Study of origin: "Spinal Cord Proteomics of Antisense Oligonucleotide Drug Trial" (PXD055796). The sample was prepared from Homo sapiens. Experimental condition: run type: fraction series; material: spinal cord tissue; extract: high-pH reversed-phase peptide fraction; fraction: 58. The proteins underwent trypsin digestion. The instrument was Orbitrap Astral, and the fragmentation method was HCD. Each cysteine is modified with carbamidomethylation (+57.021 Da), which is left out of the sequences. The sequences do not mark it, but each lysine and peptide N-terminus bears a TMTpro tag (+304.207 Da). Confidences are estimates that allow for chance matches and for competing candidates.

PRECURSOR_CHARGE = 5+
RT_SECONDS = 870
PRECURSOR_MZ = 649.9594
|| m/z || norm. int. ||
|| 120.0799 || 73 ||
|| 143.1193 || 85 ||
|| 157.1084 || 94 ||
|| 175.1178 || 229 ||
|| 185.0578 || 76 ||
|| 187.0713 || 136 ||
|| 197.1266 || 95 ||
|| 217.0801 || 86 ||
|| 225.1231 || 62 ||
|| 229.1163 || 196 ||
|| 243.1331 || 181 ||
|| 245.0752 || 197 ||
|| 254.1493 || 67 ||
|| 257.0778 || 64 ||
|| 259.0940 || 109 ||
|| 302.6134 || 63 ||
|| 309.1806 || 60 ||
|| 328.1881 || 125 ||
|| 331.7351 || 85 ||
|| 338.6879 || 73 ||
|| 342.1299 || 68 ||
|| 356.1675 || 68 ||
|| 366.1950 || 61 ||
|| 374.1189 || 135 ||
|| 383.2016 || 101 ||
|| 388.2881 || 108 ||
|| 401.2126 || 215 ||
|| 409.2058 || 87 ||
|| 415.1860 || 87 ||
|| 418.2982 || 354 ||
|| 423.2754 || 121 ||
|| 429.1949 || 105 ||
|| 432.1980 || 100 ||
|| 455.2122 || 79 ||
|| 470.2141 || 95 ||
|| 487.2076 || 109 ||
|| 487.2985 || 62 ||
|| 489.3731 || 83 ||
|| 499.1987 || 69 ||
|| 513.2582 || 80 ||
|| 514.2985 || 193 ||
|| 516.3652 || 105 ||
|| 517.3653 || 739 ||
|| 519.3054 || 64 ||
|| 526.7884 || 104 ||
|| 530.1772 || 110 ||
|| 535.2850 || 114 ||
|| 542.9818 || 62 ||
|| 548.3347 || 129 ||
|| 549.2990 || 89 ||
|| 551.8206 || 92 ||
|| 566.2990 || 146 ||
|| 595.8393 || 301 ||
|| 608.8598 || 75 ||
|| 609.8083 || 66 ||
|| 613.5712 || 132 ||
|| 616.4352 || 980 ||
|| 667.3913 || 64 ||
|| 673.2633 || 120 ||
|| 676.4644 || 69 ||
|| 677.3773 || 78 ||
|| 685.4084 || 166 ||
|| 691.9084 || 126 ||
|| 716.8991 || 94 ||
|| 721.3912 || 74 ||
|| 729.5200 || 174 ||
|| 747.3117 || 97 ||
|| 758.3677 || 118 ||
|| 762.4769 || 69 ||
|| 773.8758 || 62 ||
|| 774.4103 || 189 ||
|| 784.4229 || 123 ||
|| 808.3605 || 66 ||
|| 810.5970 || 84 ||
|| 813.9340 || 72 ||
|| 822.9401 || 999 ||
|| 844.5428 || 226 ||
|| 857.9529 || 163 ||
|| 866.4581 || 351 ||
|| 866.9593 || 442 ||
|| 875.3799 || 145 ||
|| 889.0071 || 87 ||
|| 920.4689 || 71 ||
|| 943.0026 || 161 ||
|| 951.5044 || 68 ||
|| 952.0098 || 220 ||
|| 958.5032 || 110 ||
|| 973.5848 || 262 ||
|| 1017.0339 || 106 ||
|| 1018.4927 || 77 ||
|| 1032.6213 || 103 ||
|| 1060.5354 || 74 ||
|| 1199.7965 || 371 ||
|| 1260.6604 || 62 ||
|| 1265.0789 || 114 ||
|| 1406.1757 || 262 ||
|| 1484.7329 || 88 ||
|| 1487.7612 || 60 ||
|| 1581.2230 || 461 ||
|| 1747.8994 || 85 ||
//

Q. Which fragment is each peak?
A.
mz,ion
175.1178,y1 +R
401.2126,y3 +PE
514.2985,y4 +L
758.3677,y6 +DE
595.8393,y7++ +K
716.8991,y9++ +EL
774.4103,y10++ +D
822.9401,y11++ +P
866.4581,y12++ +S
951.5044,y14++ +GI
418.2982,b1 +L
517.3653,b2 +V
616.4352,b3 +V
729.5200,b4 +L
844.5428,b5 +D
973.5848,b6 +E
157.1084,y1-H2O
383.2016,y3-H2O
813.9340,y11-H2O++
857.9529,y12-NH3++
943.0026,y14-NH3++
489.3731,a2
187.0713,internal EG
217.0801,internal DE-CO
225.1231,internal EL-H2O
229.1163,internal LD
243.1331,internal EL
245.0752,internal DE
259.0940,internal EE
328.1881,internal VLD
342.1299,internal PDE
374.1189,internal DEE
429.1949,internal ELEG
455.2122,internal PDEL
548.3347,internal KD
677.3773,internal KDE
866.9593,y12++ iso1

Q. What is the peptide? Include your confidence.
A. {"LVVLDEELEGISPDELKDELPER": 0.99}

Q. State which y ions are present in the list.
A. y1, y3, y4, y6, y7, y9, y10, y11, y12 and y14.